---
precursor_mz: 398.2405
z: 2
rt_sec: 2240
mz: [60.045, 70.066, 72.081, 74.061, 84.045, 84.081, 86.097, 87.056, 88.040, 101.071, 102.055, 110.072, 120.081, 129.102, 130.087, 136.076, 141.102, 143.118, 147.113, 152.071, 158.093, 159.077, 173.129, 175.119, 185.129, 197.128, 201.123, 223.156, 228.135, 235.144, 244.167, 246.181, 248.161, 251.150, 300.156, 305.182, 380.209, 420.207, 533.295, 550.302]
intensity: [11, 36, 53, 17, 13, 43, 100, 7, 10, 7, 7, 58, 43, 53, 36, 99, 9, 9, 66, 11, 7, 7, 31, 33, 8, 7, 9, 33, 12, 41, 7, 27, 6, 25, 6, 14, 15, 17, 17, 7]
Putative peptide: HIAIDVK 0.90
Modifications: none
Precursor error: +1.8 ppm
Protein: Protein FRG1 homolog (frg-1, O18282)
Location: 237-243
Precursor neutral mass: 794.466 Da
Peak annotations: 86.097 [immonium L/I], 147.113 [y1+], 110.072 [immonium H], 129.102 [y1-H2O+], 72.081 [immonium V], 84.081 [immonium K-NH3], 130.087 [y1-NH3+], 223.156 [a2+], 246.181 [y2+], 251.150 [b2+], 88.040 [immonium D], 550.302 [b5+], 300.156 [int AID]

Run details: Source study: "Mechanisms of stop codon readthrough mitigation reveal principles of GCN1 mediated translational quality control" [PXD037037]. Species in the dataset: Caenorhabditis elegans and Homo sapiens. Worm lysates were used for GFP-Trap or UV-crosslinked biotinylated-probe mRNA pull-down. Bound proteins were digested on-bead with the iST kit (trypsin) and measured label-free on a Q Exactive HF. The digestion used trypsin. Recorded with HCD fragmentation (instrument: Q Exactive HF).